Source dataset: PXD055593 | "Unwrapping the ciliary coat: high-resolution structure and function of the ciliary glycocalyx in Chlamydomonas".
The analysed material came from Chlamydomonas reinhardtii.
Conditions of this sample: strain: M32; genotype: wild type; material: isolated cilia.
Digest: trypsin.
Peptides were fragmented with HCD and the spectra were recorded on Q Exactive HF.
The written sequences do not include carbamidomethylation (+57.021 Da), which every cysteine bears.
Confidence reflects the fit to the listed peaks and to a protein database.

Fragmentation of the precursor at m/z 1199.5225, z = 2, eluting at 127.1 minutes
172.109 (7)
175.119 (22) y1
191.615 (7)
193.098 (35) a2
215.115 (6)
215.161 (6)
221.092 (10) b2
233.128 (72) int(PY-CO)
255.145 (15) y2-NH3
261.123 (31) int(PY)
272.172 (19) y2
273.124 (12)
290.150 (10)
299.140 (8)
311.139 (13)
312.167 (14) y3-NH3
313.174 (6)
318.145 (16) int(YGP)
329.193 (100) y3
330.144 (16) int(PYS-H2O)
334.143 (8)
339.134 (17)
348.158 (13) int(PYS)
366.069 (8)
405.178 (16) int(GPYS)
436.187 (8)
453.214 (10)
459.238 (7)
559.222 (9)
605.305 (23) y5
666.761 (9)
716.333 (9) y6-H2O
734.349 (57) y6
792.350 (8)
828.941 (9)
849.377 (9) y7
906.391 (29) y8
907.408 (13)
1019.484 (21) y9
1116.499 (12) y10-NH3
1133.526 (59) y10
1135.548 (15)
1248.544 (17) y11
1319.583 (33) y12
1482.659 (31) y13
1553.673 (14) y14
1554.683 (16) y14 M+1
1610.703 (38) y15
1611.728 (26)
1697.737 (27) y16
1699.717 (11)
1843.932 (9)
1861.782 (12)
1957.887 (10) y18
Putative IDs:
1. GYYGPYSGAYADNLGDEFEGPR	confident
Mods: none | Monoisotopic mass: 2397.0186 Da | Explained intensity: 76% | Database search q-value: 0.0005 | Residues the ladder does not order: G1-Y2, Y3-G4, P5-Y6, F18-E19